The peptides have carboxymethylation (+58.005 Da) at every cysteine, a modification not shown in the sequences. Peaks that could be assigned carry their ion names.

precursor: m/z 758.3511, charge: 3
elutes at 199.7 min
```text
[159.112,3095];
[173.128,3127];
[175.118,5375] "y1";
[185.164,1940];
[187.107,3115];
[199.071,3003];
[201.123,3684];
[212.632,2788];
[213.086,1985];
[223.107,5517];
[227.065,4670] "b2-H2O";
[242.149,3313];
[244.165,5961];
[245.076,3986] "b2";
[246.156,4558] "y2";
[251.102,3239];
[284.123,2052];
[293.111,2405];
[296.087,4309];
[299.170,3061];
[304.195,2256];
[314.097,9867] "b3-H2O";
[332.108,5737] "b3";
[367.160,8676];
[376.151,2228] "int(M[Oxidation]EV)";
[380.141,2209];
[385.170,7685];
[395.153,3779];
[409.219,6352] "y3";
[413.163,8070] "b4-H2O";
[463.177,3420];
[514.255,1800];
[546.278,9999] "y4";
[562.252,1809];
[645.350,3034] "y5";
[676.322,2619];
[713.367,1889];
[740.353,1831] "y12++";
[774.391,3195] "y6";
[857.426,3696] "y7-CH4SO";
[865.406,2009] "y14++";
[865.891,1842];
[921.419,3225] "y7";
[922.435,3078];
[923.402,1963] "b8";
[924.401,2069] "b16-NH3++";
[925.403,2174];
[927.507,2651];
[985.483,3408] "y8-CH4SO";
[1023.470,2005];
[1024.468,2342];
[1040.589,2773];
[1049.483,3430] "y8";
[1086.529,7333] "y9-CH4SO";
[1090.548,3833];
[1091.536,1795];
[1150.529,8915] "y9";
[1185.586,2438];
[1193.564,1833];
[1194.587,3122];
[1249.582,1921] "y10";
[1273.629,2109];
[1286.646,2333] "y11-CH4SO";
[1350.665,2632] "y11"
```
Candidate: EDSVLSYETVTQM[Oxidation]EVHYAR (99%)
Chemical formula: C97H149N25O36S | Mass error: -0.1 ppm | Intensity explained: 48% | Bonds covered: 15 of 18 | Residues the ladder does not order: E1-D2, V4-L5, S6-Y7

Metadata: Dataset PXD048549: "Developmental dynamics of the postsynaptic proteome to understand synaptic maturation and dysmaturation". The study's record names Callithrix jacchus and Mus musculus. Sample details: health: normal; time: adult; extract: postsynaptic density fraction. Protease used: trypsin. The measurements used Q Exactive HF-X as the mass spectrometer and HCD for fragmentation.